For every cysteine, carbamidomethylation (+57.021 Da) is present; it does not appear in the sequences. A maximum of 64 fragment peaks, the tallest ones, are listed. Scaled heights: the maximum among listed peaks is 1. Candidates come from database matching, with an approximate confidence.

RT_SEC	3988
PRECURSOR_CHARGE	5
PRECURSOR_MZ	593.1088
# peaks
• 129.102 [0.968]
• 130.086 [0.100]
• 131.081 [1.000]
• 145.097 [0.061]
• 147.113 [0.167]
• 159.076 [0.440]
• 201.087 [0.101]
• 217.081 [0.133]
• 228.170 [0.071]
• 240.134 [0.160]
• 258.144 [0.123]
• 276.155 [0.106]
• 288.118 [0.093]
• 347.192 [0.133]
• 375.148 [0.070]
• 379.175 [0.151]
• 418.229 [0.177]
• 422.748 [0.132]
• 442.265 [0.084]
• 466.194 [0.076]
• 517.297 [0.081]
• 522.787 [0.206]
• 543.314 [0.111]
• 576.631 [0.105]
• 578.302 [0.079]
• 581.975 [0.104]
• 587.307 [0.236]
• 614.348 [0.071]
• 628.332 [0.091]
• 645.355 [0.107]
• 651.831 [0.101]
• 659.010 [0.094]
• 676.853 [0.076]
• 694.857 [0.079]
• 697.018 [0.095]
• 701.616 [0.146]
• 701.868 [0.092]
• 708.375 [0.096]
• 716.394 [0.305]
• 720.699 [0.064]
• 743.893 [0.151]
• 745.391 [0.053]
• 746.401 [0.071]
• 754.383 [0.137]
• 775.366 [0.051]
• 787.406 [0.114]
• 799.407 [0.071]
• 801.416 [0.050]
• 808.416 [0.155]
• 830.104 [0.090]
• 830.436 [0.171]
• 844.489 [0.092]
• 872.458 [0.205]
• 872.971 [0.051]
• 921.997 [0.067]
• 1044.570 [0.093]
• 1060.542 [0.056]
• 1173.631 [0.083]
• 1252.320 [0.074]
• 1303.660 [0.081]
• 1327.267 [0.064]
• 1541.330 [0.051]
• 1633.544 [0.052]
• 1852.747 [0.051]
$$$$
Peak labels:
mz,ion
147.113,y1
276.155,y2
347.192,y3
418.229,y4
517.297,y5
645.355,y6
716.394,y7
844.489,y8
422.748,y8++
1044.570,y10
522.787,y10++
587.307,y11++
651.831,y12++
708.375,y13++
743.893,y14++
808.416,y15++
872.458,y16++
581.975,y16+++
921.997,y17++
697.018,y19+++
720.699,y20+++
754.383,y21+++
787.406,y22+++
830.104,y23+++
159.076,b2
375.148,b4
830.436,b16++
129.102,y1-H2O
130.086,y1-NH3
258.144,y2-H2O
628.332,y6-NH3
578.302,y11-H2O++
799.407,y15-H2O++
131.081,a2
201.087,int EA
217.081,int TD
228.170,int VK
288.118,int ATD
442.265,int DVKV
ID: SATDVKVTADMVKEALEEAEKAQVAAEK - confident
Modifications: none | Chemical formula: C125H213N33O47S | Calculated mass: 2960.5012 Da | Precursor mass error: +2.2 ppm | Matched intensity: 77% | From protein: Laminin subunit beta-1 (LAMB1, P07942) | Residues: 1584-1611 | Protein's organism: Homo sapiens | Order not shown by the fragments: S1-A2, T3-D4, D10-M11, A19-E20

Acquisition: The material is from Homo sapiens. Recorded for this sample: clinical group: histologically normal; time: fetal; material: ovary; extract: basic reversed-phase peptide fractionation; method: basic reversed-phase fractionation, LTQ Orbitrap Elite; fraction: 24. Enzymatic digestion was performed using trypsin. Fragmented by HCD.